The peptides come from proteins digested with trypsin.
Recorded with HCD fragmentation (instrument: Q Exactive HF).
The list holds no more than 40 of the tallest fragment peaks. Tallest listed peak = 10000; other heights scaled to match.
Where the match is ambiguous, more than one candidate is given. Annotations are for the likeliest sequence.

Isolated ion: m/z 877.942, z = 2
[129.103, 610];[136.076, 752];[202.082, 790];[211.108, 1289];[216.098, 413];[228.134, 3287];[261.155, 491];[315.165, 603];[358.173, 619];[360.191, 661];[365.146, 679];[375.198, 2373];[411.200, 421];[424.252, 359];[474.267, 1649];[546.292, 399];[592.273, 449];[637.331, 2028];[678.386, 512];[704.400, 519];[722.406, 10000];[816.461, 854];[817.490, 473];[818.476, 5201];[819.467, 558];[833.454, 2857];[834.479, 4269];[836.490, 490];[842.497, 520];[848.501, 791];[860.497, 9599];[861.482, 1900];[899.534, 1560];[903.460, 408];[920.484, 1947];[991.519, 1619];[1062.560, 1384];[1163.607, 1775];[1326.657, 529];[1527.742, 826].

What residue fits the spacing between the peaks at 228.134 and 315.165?
The two peaks differ by 87.031; this matches serine (S), residue mass 87.032.

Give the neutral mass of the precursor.
Mass (neutral) 1753.869 Da, computed as (m/z − 1.00728) × 2.

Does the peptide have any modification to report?
No modifications to list.

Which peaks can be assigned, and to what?
b2 228.134, y7 833.454, y3 375.198, y5 637.331, y8 920.484, y11 1163.607, y4 474.267, y9 991.519, y10 1062.560, b2-17 211.108, y14 1527.742, Imm-Y 136.076, internal SNY 365.146, internal PVY 360.191, y3-17 358.173, y1-18 129.103, b3 315.165, y12 1326.657, y2 261.155, b5 592.273, b4-18 411.200, y8-17 903.460

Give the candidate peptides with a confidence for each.
VQSNYTAASPVYVNNK
ID confidence: confident, 99%

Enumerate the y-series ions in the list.
y2, y3, y4, y5, y7, y8, y9, y10, y11, y12 and y14.

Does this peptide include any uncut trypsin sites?
Missed sites: 0.

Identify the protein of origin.
Major capsid protein (A0A4P8GCU1), residues 308 to 323; it is shared, with other genes numbering 6.

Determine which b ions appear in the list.
b2, b3 and b5.